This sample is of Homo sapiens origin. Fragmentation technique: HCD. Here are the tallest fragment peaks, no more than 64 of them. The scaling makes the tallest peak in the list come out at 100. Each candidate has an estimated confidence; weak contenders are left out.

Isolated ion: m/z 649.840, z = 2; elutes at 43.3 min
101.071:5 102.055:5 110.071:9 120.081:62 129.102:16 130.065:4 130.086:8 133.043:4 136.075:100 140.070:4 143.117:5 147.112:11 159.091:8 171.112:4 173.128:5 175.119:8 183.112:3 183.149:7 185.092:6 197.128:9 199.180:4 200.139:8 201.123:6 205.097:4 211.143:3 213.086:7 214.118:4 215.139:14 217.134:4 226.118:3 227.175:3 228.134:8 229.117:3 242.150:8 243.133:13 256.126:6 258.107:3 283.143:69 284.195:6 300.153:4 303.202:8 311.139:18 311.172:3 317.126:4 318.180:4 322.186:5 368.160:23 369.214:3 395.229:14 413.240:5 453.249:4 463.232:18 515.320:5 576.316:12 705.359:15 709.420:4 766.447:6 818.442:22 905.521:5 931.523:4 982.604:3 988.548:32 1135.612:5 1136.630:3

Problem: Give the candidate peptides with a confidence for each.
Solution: YFGLLEIC[Carbamidomethyl]GVK (prob. 90%)

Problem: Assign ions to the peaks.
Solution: y1 = 147.112, y3 = 303.202, y4 = 463.232, y5 = 576.316, y6 = 705.359, y7 = 818.442, y8 = 931.523, y9 = 988.548, y10 = 1135.612, b2 = 311.139, b3 = 368.160, y1-H2O = 129.102, y1-NH3 = 130.086, a2 = 283.143, GL-CO internal = 143.117, GL internal = 171.112, LL-CO internal = 199.180, FG internal = 205.097, LE-CO internal = 215.139, LL internal = 227.175, LE internal = 243.133, GLL internal = 284.195, C[Carbamidomethyl]GV internal = 317.126, FGL internal = 318.180, GLLE internal = 413.240, E immonium = 102.055, F immonium = 120.081, C(cam) immonium = 133.043, Y immonium = 136.075